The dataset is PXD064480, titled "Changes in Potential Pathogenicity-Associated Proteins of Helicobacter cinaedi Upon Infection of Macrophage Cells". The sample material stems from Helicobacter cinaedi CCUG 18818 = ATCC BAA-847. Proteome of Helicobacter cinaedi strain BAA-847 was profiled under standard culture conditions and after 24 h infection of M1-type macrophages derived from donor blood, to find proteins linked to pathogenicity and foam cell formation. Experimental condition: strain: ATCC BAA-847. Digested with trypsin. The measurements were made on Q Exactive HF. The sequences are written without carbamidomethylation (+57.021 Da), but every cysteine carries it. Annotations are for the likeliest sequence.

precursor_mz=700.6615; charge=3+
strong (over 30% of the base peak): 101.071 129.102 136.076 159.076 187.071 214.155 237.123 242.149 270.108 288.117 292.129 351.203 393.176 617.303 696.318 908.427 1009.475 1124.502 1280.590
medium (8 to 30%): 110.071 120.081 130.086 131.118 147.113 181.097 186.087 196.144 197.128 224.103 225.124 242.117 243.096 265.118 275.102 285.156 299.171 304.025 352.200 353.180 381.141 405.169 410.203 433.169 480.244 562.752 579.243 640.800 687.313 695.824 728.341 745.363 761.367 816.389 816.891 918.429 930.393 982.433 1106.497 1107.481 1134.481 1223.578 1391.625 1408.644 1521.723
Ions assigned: 147.113 y_1 +K, 351.203 y_3 +GF, 480.244 y_4 +E, 617.303 y_5 +H, 745.363 y_6 +Q, 908.427 y_7 +Y, 1009.475 y_8 +T, 1124.502 y_9 +D, 562.752 y_9++, 1223.578 y_10 +V, 1280.590 y_11 +G, 640.800 y_11++, 1408.644 y_12 +Q, 1521.723 y_13 +I, 761.367 y_13++, 187.071 b_2 +N[Deamidated]A, 288.117 b_3 +T, 579.243 b_5 +YQ, 129.102 y_1-H2O, 130.086 y_1-NH3, 728.341 y_6-NH3, 1106.497 y_9-H2O, 1107.481 y_9-NH3, 1391.625 y_12-NH3, 695.824 y_12-H2O++, 696.318 y_12-NH3++, 816.389 y_14-H2O++, 816.891 y_14-NH3++, 270.108 b_3-H2O, 433.169 b_4-H2O, 159.076 a_2, 186.087 int. QG, 214.155 int. QI-CO, 237.123 int. TY-CO, 242.149 int. QI, 265.118 int. TY, 285.156 int. QGV, 292.129 int. YQ, 299.171 int. IQG, 393.176 int. TYQ, 101.071 imm(Q), 110.071 imm(H), 120.081 imm(F), 136.076 imm(Y)
Suggested sequence: N[Deamidated]ATYQIQGVDTYQHEGFK
Confidence: 95%
Modifications: deamidation on N1 | Error: +1.5 ppm | Backbone bonds with an ion: 14 of 17 | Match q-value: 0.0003 | Observed mass: 2098.963 Da | Stretches of unproven order: N1-A2, Y4-Q5, G16-F17